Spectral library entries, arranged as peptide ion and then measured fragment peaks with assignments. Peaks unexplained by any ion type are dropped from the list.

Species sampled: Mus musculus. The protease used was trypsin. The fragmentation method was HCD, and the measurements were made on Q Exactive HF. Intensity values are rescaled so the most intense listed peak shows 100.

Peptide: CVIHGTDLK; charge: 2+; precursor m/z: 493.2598
110.072 68 imm(H)
129.102 73 y1-H2O
130.086 45 y1-NH3
147.113 85 y1
175.090 45 a2
203.085 18 b2
242.187 14 y2-H2O
251.150 14 internal IH
260.197 100 y2
335.679 34 y6 2+
392.224 16 y7 2+
411.162 63 internal HGTD
425.236 13 a4
453.228 19 b4
533.293 51 y5
670.351 51 y6
726.320 50 b7
783.433 25 y7
Confidence: 99%

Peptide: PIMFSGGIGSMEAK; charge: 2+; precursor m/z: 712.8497
104.053 11 imm(M)
120.081 38 imm(F)
129.102 33 y1-H2O
130.086 23 y1-NH3
147.113 37 y1
183.149 100 a2
211.144 78 b2
218.151 12 y2
329.182 9 y3-H2O
342.183 27 b3
622.284 20 y6
735.367 8 y7
849.415 21 y9
936.439 37 y10
1083.518 29 y11
1214.553 46 y12
1327.649 10 y13
Confidence: 99%

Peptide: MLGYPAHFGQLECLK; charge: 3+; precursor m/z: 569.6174
102.055 9 imm(E)
104.053 46 imm(M)
110.072 36 imm(H)
120.081 34 imm(F)
129.102 33 y1-H2O
130.086 17 y1-NH3
136.075 48 imm(Y)
147.113 41 y1
171.113 10 internal LG
217.137 100 a2
245.131 20 b2
260.197 9 y2
363.207 9 y3
537.772 30 y9 2+
621.817 49 y11 2+
790.411 19 y7
937.474 25 y8
1074.534 13 y9
Confidence: 99%

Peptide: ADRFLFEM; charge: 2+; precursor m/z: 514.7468
102.055 32 imm(E)
104.053 42 imm(M)
120.081 100 imm(F)
150.058 57 y1
261.090 35 y2-H2O
343.172 13 b3
603.323 37 b5
722.395 28 a6
750.399 39 b6
879.434 25 b7
Confidence: 95%